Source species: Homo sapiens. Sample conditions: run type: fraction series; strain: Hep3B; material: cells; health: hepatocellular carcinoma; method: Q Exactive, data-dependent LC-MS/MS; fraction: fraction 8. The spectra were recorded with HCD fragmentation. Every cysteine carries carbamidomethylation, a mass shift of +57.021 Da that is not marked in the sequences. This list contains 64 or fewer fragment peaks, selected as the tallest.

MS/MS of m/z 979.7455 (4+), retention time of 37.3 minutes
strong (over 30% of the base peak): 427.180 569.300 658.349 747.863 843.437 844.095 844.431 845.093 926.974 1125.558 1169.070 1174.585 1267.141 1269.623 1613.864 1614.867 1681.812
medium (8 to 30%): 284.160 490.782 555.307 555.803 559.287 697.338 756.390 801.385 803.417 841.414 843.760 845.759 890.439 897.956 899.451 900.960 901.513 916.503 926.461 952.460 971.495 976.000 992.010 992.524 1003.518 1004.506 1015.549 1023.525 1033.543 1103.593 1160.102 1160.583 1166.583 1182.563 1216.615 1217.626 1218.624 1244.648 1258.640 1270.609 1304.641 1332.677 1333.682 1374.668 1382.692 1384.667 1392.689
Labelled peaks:
284.160,PVS internal
427.180,PDVD internal
559.287,b5
658.349,b6
841.414,y15^2+
843.437,b8
845.093,y24^3+
897.956,y16^2+
901.513,y8
976.000,y18^2+
1125.558,y21^2+
1160.583,y22-17^2+
1169.070,y22^2+
1218.624,y23^2+
1258.640,y24-17^2+
1267.141,y24^2+
1269.623,b12
1382.692,b13
1681.812,y15
ID: PVYAQVGQPDVDLPVSPSDGVLPNSTHEDGILRPSMK with an M+1 precursor (90%)
Mods: none; Intensity explained: 35%; Source protein: Tight junction protein 1 (TJP1, Q07157); Protein positions: 387-423; Precursor neutral mass: 3914.953 Da (M+1 peak); Order taken from the database: P1-Q5, G7-Q8, P9-D12, P17-D19, G20-V21, P23-D29, G30-K37